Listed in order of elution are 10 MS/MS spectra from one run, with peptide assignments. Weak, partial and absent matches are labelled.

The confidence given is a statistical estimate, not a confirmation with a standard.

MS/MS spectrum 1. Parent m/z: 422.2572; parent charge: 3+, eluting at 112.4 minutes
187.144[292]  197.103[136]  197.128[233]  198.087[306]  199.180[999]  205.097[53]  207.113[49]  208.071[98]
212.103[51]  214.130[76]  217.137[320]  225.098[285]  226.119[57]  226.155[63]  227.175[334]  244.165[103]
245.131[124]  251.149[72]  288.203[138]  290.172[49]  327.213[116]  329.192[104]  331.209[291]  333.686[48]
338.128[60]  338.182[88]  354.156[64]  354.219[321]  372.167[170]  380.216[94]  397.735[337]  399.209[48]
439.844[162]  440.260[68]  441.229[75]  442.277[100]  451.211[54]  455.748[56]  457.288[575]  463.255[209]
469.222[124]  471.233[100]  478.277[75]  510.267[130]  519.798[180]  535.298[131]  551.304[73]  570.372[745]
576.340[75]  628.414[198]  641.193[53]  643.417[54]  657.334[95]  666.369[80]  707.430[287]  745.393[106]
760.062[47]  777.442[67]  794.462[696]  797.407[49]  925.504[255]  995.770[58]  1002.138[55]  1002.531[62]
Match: LILMSHLGRPK
How sure: confident
Calculated monoisotopic mass: 1263.7485 Da | Intensity explained: 62% | Bonds covered: 8 of 10 | Protein: Phosphoglycerate kinase (pgk, Q8KAE1) | Protein positions: 55-65 | Order taken from the database: G8-R9, P10-K11
What each peak is:
ion	m/z
SH-28 internal	197.103
a(2)	199.180
GR internal	214.130
LM-28 internal	217.137
SH internal	225.098
y(2)-18	226.155
b(2)	227.175
y(2)	244.165
LM internal	245.131
HL internal	251.149
LGR internal	327.213
SHL internal	338.182
y(6)^2	354.219
y(7)^2	397.735
y(4)-17	440.260
y(4)	457.288
y(8)^2	463.255
LMSH internal	469.222
y(9)^2	519.798
y(5)	570.372
y(10)^2	576.340
y(6)	707.430
y(7)-17	777.442
y(7)	794.462
y(8)	925.504
Likely also present: SFHVVSAGFGVR, 3+, precursor 421.56. Ions: y(3) 331.209, b(3) 372.167, b(4) 471.233, y(4) 478.277, y(5) 535.298, b(6) 657.334

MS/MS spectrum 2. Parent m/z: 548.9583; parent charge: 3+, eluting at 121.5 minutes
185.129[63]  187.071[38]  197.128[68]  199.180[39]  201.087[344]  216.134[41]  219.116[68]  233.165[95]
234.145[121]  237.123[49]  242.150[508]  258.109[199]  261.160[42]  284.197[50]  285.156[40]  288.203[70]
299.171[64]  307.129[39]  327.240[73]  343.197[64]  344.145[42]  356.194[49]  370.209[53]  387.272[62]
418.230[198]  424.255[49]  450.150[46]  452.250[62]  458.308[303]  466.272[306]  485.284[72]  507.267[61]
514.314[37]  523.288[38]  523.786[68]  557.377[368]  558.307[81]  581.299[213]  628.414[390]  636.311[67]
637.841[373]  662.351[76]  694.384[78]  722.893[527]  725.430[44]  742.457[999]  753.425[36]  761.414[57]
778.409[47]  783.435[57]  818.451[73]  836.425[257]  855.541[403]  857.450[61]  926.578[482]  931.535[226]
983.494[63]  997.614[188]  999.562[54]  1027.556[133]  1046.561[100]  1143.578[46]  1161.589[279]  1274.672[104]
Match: AEGLIDDIRPFPSSK
How sure: confident
Calculated monoisotopic mass: 1643.8519 Da | Intensity explained: 38% | Bonds covered: 10 of 14 | Protein: Peptidase, M24 family protein (CT2145, Q8KAL1) | Protein positions: 66-80 | Order taken from the database: A1-E2, P10-F11, P12-S13, S14-K15
What each peak is:
ion	m/z
b(2)	201.087
y(2)-18	216.134
y(2)	234.145
b(3)	258.109
GLI internal	284.197
IDD internal	344.145
y(4)	418.230
y(8)^2	466.272
IRPF internal	514.314
y(9)^2	523.786
y(10)^2	581.299
y(11)^2	637.841
y(6)	662.351
y(12)^2	694.384
y(13)^2	722.893
y(14)-18^2	778.409
y(7)	818.451
y(8)	931.535
y(9)	1046.561
y(10)-18	1143.578
y(10)	1161.589
y(11)	1274.672
Likely also present: VAALNAVAVLR, 2+, precursor 548.85. Ions: b(3) 242.150, y(2) 288.203, y(3) 387.272, y(4) 458.308, y(5) 557.377, y(6) 628.414, y(7) 742.457, y(8) 855.541, y(9) 926.578, y(10) 997.614

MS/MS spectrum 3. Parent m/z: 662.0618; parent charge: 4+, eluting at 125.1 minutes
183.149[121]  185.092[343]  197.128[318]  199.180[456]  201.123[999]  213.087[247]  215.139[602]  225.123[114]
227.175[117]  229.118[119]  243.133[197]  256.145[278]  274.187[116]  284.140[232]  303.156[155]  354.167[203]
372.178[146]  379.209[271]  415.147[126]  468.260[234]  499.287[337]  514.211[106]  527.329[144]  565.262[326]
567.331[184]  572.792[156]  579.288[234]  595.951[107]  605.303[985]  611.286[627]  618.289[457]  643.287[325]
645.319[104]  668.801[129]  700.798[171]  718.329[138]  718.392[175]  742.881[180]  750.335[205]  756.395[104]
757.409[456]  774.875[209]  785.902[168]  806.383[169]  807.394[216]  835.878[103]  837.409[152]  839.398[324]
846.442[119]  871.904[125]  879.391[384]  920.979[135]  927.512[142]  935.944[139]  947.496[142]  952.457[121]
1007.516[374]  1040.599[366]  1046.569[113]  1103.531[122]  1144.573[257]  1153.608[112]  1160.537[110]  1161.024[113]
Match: DIPDSDVWM(ox)SHGDKVTQLPEGFR
How sure: fairly confident
Calculated monoisotopic mass: 2644.2228 Da | Intensity explained: 28% | Bonds covered: 10 of 22 | Protein: GMP synthase [glutamine-hydrolyzing] (guaA, Q8KFZ5) | Protein positions: 125-147 | Order taken from the database: D1-I2, D4-V7, W8-M9, S10-K14, P19-E20, G21-R23
What each peak is:
ion	m/z
a(2)	201.123
b(2)	229.118
y(5)^2	303.156
y(3)	379.209
PDSD internal	415.147
PDSDV internal	514.211
y(5)	605.303
b(17)^3	643.287
y(6)	718.392
y(14)^2	785.902
y(21)^3	806.383
y(7)	846.442
y(8)	947.496
y(16)^2	952.457
y(9)	1046.569
y(20)^2	1160.537

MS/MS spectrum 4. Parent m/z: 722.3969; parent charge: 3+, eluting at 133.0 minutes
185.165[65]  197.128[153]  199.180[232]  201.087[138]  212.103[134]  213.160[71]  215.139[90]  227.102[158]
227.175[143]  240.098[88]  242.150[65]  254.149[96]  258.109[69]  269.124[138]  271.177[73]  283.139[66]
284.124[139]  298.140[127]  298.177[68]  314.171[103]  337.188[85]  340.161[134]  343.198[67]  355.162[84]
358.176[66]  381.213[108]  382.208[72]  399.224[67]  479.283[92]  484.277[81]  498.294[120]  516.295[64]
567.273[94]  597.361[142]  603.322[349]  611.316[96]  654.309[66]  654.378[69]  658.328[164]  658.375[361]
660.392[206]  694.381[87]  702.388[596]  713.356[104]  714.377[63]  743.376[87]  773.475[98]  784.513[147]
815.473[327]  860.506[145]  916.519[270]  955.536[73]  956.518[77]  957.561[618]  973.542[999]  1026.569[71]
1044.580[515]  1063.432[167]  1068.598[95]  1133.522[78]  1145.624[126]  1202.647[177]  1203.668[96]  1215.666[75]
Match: LLEAAVGPEAEQPSITIEAVK
How sure: fairly confident
Calculated monoisotopic mass: 2164.1627 Da | Intensity explained: 20% | Bonds covered: 8 of 20 | Protein: Ribosome maturation factor RimP (rimP, Q8KFT3) | Protein positions: 124-144 | Order taken from the database: E3-A5, P8-Q12, T16-K21
What each peak is:
ion	m/z
a(2)	199.180
b(2)	227.175
y(9)^2	479.283
b(5)	498.294
b(6)	597.361
b(7)	654.378
y(6)	660.392
y(7)	773.475
y(8)	860.506
y(9)	957.561
y(10)-17	1068.598

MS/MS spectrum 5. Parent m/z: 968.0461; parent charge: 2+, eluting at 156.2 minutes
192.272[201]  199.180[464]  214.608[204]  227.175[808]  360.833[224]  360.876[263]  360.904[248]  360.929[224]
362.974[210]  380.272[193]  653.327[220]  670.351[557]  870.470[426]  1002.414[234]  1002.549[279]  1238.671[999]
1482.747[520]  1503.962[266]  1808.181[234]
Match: LLILDEPTAVLSPPETAR
How sure: fairly confident
Calculated monoisotopic mass: 1934.0724 Da | Intensity explained: 59% | Bonds covered: 5 of 17 | Protein: ABC transporter, ATP-binding protein (CT1197.1, Q4W545) | Protein positions: 160-177 | Order taken from the database: D5-E6, P7-V10, L11-S12, P13-R18
What each peak is:
ion	m/z
a(2)	199.180
b(2)	227.175
y(6)-17	653.327
y(6)	670.351
y(8)	870.470
y(12)	1238.671
y(14)	1482.747

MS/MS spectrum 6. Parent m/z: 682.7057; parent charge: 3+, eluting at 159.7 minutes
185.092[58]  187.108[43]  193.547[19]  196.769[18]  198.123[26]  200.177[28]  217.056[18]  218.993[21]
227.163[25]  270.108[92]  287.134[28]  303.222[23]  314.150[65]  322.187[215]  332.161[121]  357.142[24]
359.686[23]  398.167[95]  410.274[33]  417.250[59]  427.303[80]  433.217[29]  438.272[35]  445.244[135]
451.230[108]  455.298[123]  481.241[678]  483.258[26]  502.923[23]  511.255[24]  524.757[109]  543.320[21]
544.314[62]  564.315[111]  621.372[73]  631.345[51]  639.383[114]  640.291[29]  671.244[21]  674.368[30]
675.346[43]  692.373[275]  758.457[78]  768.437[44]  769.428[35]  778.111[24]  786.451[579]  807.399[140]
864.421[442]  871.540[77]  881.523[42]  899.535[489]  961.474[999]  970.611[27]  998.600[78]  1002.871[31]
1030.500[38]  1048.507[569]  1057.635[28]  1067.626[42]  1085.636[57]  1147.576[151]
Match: KVNIPSFLVSPGDQIEFR
How sure: confident
Calculated monoisotopic mass: 2045.0946 Da | Intensity explained: 94% | Bonds covered: 12 of 17 | Protein: Small ribosomal subunit protein uS4 (rpsD, P59129) | Protein positions: 126-143 | Order taken from the database: K1-I4, P5-S6, F17-R18
What each peak is:
ion	m/z
PS internal	185.092
VS internal	187.108
a(2)	200.177
PGD internal	270.108
PSF-18 internal	314.150
y(2)	322.187
PSF internal	332.161
SPGD internal	357.142
PGDQ internal	398.167
a(4)	427.303
y(3)-18	433.217
b(4)-17	438.272
IPSF internal	445.244
y(3)	451.230
b(4)	455.298
y(8)^2	481.241
PGDQI internal	511.255
y(9)^2	524.757
b(10)^2	543.320
PSFLV internal	544.314
y(4)	564.315
b(6)-18	621.372
PSFLVS internal	631.345
b(6)	639.383
PGDQIE internal	640.291
y(5)-18	674.368
y(5)-17	675.346
y(5)	692.373
a(7)	758.457
b(7)-18	768.437
b(7)-17	769.428
b(7)	786.451
y(6)	807.399
y(7)	864.421
a(8)	871.540
b(8)-18	881.523
b(8)	899.535
y(8)	961.474
a(9)	970.611
b(9)	998.600
y(9)-18	1030.500
y(9)	1048.507
a(10)	1057.635
b(10)-18	1067.626
b(10)	1085.636
y(10)	1147.576

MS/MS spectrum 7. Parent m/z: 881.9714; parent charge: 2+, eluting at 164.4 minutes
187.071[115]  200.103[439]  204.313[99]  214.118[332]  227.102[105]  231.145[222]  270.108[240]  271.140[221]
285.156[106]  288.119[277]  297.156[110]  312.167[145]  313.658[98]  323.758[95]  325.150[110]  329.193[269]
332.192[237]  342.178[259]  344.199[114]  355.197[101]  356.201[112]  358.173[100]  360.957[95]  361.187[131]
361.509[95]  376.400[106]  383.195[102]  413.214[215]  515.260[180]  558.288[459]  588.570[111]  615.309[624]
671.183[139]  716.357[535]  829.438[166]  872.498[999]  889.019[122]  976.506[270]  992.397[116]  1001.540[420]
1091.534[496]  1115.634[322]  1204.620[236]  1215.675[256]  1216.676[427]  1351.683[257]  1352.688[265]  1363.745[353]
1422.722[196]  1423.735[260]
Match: EGTLFTIEPGIYLPGR
How sure: fairly confident
Calculated monoisotopic mass: 1761.9301 Da | Intensity explained: 24% | Bonds covered: 6 of 15 | Protein: Aminopeptidase P (pepP, Q8KC18) | Protein positions: 320-335 | Order taken from the database: E1-G2, L4-F5, T6-I7, P9-L13, P14-R16
What each peak is:
ion	m/z
b(2)	187.071
b(3)-18	270.108
b(3)	288.119
y(3)-17	312.167
y(3)	329.193
b(4)-18	383.195
y(8)	872.498
y(9)	1001.540
y(11)	1215.675
Likely also present: AAAQAFIDFLTGPEGQK, 2+, precursor 882.45. Ions: b(3) 214.118, y(3) 332.192, b(4) 342.178, b(5) 413.214, y(5) 558.288, y(6) 615.309, y(7) 716.357, y(8) 829.438, y(9) 976.506, y(10) 1091.534, y(11) 1204.620, y(12) 1351.683, y(13) 1422.722

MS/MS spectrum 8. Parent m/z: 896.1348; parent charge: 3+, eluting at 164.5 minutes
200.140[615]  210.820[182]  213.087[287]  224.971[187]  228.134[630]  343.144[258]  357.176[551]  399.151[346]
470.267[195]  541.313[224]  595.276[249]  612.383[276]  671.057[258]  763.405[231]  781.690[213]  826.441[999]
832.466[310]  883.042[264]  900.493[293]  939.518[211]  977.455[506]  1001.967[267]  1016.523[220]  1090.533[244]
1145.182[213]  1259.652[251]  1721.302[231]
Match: NIELPEPGKYGVGM(ox)VFLPPDLTQR
How sure: tentative
What each peak is:
ion	m/z
a(2)	200.140
b(2)	228.134
b(3)	357.176
y(7)	826.441
y(8)	939.518

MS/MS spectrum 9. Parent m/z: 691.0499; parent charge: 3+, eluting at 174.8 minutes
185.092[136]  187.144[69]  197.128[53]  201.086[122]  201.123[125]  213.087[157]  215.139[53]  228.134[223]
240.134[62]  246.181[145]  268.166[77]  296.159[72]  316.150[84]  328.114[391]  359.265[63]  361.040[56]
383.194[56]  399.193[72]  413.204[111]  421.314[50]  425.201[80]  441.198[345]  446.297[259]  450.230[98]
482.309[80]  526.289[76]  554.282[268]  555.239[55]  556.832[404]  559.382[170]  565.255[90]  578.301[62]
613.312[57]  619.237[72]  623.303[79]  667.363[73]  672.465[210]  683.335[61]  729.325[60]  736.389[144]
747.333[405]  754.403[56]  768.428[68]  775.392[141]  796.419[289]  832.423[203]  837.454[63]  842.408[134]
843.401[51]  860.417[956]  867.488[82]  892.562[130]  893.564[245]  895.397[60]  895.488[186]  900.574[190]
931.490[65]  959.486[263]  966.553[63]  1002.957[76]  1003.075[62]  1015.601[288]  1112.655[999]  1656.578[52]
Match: KIM(ox)DEGGLVPDDLIISLVK
How sure: confident
Calculated monoisotopic mass: 2070.1282 Da | Intensity explained: 71% | Bonds covered: 10 of 18 | Protein: Adenylate kinase (adk, Q8KD69) | Protein positions: 51-69 | Order taken from the database: K1-G7, D12-L13, V18-K19
What each peak is:
ion	m/z
PD-28 internal	185.092
VP internal	197.128
IS internal	201.123
PD internal	213.087
y(4)-17^2	215.139
GGL internal	228.134
y(2)	246.181
PDD internal	328.114
y(3)	359.265
PDDL internal	441.198
y(4)	446.297
PDDLI internal	554.282
y(10)^2	556.832
y(5)	559.382
PDDLII internal	667.363
y(6)	672.465
b(7)-64	683.335
b(7)-18	729.325
b(7)	747.333
b(8)-64	796.419
a(8)	832.423
b(8)-18	842.408
b(8)	860.417
b(9)-64	895.488
y(8)	900.574
a(9)	931.490
b(9)	959.486
y(9)	1015.601
y(10)	1112.655

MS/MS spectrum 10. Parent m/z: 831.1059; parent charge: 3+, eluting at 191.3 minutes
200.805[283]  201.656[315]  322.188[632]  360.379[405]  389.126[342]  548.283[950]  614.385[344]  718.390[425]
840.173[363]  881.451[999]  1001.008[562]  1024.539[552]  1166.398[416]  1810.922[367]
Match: VVVFEALHELGGVLM(ox)YGIPEFR
How sure: tentative
What each peak is:
ion	m/z
y(2)	322.188
y(4)	548.283
y(6)	718.390
y(7)	881.451
b(9)	1024.539

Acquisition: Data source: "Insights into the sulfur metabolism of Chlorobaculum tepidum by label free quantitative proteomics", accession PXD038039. Sample: Chlorobaculum tepidum TLS. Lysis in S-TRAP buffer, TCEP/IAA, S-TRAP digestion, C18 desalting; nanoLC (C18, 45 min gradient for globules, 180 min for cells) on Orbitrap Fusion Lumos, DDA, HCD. The sample: material: whole cell lysate; time: 40 hours post incubation. Protease used: trypsin. Ions fragmented via HCD.